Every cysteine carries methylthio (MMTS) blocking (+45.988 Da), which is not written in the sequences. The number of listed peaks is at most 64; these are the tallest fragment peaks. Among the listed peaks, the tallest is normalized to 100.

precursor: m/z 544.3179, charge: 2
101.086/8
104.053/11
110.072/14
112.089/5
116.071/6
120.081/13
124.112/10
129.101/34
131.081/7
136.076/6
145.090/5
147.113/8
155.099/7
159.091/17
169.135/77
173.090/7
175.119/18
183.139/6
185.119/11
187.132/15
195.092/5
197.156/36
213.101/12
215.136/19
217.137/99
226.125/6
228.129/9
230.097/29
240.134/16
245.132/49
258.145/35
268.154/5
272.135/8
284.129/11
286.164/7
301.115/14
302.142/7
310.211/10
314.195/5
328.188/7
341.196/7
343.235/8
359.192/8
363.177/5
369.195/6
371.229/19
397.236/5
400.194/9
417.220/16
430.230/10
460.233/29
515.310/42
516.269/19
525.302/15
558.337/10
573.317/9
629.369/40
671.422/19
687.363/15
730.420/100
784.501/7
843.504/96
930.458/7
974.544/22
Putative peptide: IMITLVQNR (0.99)
Mods: none | Calculated mass: 1086.6219 Da | Precursor mass error: -0.6 ppm | Backbone bonds with an ion: 6 of 8 | Precursor neutral mass: 1086.621 Da
Annotation: 104.053 = imm M, 175.119 = y1, 217.137 = a2, 245.132 = b2, 272.135 = y2-17, 400.194 = y3-17, 417.220 = y3, 629.369 = y5, 730.420 = y6, 843.504 = y7, 974.544 = y8

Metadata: Organism: Campylobacter jejuni subsp. jejuni 81116. Recorded for this sample: strain: 81116; genome: CP000814; material: cells; extract: periplasmic proteins (osmotic shock, TCA precipitation); medium: BHI with 5% fetal bovine serum; time: 16-18 h; setting: microaerobic, 37 °C. Protein digestion was performed with trypsin. Which instrument? Q Exactive.